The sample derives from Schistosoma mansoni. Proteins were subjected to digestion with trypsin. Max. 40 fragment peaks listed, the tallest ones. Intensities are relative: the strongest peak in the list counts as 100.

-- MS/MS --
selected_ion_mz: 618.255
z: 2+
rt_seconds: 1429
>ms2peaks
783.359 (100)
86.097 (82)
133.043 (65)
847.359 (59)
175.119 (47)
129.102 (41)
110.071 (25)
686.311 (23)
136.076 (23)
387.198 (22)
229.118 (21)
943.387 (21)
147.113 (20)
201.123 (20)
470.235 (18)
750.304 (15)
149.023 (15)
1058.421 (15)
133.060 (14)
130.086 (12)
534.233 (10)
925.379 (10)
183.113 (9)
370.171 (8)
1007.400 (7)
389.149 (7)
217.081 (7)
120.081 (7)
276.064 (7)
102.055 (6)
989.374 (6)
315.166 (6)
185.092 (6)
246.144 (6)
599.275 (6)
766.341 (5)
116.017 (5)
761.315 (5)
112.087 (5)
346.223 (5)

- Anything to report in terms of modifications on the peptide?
  Yes, the peptide carries carbamidomethylation on C3 and oxidation on M7.

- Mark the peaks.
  {"y1 +R": 175.119, "y3 +PD": 387.198, "y4 +M[Oxidation]": 534.233, "y6 +SE": 750.304, "y7 +P": 847.359, "b2 +ID": 229.118, "b3 +C[Carbamidomethyl]": 389.149, "y3-NH3": 370.171, "y4-CH4SO": 470.235, "y5-CH4SO": 599.275, "y6-CH4SO": 686.311, "y7-CH4SO": 783.359, "y8-CH4SO": 943.387, "y8-H2O": 989.374, "y9-CH4SO": 1058.421, "a2": 201.123, "imm(L/I)": 86.097, "imm(E)": 102.055, "imm(R-NH3)": 112.087, "imm(C(cam))": 133.043}

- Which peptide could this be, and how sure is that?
  IDC[Carbamidomethyl]PSEM[Oxidation]PDR [near certain, 99%]

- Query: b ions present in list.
  b2 and b3.

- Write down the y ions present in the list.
  y1, y3, y4, y6 and y7.

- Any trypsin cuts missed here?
  The peptide contains none.

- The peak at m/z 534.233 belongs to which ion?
  mz=534.233; ion=y4; description=the last 4 residues (MPDR), charge 1+